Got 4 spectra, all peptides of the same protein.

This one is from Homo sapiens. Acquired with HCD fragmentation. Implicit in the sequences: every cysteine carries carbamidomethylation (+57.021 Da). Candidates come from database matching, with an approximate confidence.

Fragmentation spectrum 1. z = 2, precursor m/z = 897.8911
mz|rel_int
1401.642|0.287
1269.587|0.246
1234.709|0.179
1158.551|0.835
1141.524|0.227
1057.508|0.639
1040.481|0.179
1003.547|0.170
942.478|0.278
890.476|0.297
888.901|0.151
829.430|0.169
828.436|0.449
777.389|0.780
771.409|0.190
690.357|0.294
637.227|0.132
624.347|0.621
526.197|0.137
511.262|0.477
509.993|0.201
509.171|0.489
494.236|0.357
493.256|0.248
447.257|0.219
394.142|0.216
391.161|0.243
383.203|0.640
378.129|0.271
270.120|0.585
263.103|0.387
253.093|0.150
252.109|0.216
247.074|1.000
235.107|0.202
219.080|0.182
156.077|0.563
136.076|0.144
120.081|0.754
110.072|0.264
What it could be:
1) MDFDQTDNGFLQLNH, 0.99
Annotation:
- y1, 156.077
- y2, 270.120
- y3, 383.203
- y4, 511.262
- y5, 624.347
- y6, 771.409
- y7, 828.436
- y8, 942.478
- y9, 1057.508
- y10, 1158.551
- y12, 1401.642
- b2, 247.074
- b3, 394.142
- b4, 509.171
- b5, 637.227
- y2-18, 252.109
- y2-17, 253.093
- y4-17, 494.236
- y9-17, 1040.481
- y10-17, 1141.524
- y11-17, 1269.587
- a2, 219.080
- internal DF-28, 235.107
- internal DF, 263.103
- internal DFD, 378.129
- internal FDQ, 391.161
- imm. H, 110.072
- imm. F, 120.081

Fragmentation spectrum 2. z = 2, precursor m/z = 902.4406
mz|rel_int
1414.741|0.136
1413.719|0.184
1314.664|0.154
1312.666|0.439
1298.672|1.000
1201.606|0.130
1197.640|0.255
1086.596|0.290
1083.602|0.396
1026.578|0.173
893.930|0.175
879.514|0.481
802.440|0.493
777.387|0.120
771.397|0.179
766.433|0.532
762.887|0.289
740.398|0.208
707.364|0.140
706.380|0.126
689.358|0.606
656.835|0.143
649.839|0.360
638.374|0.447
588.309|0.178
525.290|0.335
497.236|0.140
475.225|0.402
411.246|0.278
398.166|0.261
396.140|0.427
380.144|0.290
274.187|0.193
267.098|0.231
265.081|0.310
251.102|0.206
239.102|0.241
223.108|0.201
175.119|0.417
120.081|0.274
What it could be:
1) FDQTDNGFLQLNHVR, 0.99
Annotation:
- y1, 175.119
- y2, 274.187
- y3, 411.246
- y4, 525.290
- y5, 638.374
- y6, 766.433
- y7, 879.514
- y8, 1026.578
- y9, 1083.602
- y10, 1197.640
- y11, 1312.666
- y11^2+, 656.835
- y12, 1413.719
- y12^2+, 707.364
- y13^2+, 771.397
- y13-17^2+, 762.887
- prec-17^2+, 893.930
- imm. F, 120.081

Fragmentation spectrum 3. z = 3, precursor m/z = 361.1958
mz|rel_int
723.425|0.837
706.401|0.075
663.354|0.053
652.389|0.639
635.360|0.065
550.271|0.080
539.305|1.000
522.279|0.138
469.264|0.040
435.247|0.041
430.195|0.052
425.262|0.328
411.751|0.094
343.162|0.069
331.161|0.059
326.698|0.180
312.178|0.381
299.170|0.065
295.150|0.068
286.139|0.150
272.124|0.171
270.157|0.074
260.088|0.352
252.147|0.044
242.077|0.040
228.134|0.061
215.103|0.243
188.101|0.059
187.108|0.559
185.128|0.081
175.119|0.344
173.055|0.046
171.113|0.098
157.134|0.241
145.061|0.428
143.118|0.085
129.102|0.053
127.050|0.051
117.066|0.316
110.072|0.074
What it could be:
1) SGDVALNIHR, 0.99
Annotation:
- y1, 175.119
- y2, 312.178
- y3, 425.262
- y4, 539.305
- y4^2+, 270.157
- y5, 652.389
- y5^2+, 326.698
- y6, 723.425
- y7^2+, 411.751
- y8^2+, 469.264
- b2, 145.061
- b3, 260.088
- b5, 430.195
- y2-17, 295.150
- y4-17, 522.279
- y5-17, 635.360
- y6-17, 706.401
- b2-18, 127.050
- b3-18, 242.077
- a2, 117.066
- internal VA-28, 143.118
- internal AL-28, 157.134
- internal VA, 171.113
- internal GD, 173.055
- internal AL, 185.128
- internal DV-28, 187.108
- internal DV, 215.103
- internal LN, 228.134
- internal GDV, 272.124
- internal DVA, 286.139
- internal ALN, 299.170
- internal GDVA, 343.162
- imm. H, 110.072

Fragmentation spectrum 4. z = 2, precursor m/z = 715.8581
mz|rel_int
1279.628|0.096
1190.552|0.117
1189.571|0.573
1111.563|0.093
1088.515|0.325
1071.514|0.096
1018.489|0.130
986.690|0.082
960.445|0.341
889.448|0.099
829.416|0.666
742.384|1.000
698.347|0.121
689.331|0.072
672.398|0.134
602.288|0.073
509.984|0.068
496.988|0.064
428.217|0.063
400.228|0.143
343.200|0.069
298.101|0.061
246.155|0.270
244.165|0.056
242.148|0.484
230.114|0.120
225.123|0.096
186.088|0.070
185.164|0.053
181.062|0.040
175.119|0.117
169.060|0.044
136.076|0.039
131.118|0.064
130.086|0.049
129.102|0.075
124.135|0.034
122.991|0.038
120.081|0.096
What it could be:
1) LQTQMSPGSTPQR, 0.99
Annotation:
- y1, 175.119
- y3, 400.228
- y7, 742.384
- y8, 829.416
- y9, 960.445
- y10, 1088.515
- y11, 1189.571
- b2, 242.148
- b3, 343.200
- b5, 602.288
- b6, 689.331
- b2-17, 225.123
- internal QT, 230.114

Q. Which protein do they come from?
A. Peroxisomal acyl-coenzyme A oxidase 2 (ACOX2, Q99424).

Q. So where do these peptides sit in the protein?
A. SGDVALNIHR (111-120), MDFDQTDNGFLQLNH (245-259), FDQTDNGFLQLNHVR (247-261), LQTQMSPGSTPQR (456-468).

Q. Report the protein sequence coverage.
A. 40 of 681 residues covered (6%).